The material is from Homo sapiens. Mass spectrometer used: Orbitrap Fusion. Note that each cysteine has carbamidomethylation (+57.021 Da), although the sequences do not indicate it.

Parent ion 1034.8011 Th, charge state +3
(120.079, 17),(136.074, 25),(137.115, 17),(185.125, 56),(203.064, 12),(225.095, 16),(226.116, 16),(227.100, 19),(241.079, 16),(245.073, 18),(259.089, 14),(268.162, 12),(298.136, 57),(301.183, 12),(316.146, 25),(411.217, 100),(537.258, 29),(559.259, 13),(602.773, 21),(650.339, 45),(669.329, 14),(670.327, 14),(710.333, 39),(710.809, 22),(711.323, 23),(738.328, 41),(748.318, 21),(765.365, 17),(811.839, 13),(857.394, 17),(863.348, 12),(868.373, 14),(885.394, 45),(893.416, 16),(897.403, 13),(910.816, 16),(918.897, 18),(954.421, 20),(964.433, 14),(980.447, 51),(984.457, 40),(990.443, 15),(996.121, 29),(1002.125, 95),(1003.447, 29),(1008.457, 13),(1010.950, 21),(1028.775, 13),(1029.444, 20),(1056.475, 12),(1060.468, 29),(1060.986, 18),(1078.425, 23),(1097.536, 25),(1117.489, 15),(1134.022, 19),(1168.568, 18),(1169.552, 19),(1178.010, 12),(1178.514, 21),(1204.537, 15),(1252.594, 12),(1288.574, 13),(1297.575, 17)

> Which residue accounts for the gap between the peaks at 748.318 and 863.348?
Observed 115.030, residue mass 115.027, matched to aspartate (D).

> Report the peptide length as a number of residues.
28 residues in total.

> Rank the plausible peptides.
DSLLDGHFVLATLSDTDSHSQDLGS[+79.9663]PER[+10.0083]
How sure: 0.99

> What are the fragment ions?
* 185.125 = y1
* 411.217 = y3
* 748.318 = y6
* 863.348 = y7
* 1078.425 = y9
* 203.064 = b2
* 316.146 = b3
* 738.328 = b7
* 885.394 = b8
* 984.457 = b9
* 1097.536 = b10
* 1168.568 = b11
* 1056.475 = b20(2+)
* 1178.010 = b22(2+)
* 537.258 = y5-98
* 650.339 = y6-98
* 765.365 = y7-98
* 893.416 = y8-98
* 980.447 = y9-98
* 1117.489 = y10-98
* 559.259 = y10-98(2+)
* 1204.537 = y11-98
* 602.773 = y11-98(2+)
* 710.809 = y13-98(2+)
* 811.839 = y15-98(2+)
* 868.373 = y16-98(2+)
* 918.897 = y17-98(2+)
* 954.421 = y18-98(2+)
* 1010.950 = y19-98(2+)
* 1060.468 = y20-98(2+)
* 1134.022 = y21-98(2+)
* 1288.574 = y24-98(2+)
* 298.136 = b3-18
* 1297.575 = b25-98(2+)
* 710.333 = a7
* 857.394 = a8
* 1002.125 = p-98(3+)
* 1028.775 = p-18(3+)
* 225.095 = internal SH
* 227.100 = internal PE
* 120.079 = imm(F)
* 711.323 = y13-98(2+) 13C
* 1060.986 = y20-98(2+) 13C
* 1169.552 = b11 13C
* 1178.514 = b22(2+) 13C

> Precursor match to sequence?
The m/z calculates to 1034.8024, so the error is -1.3 ppm.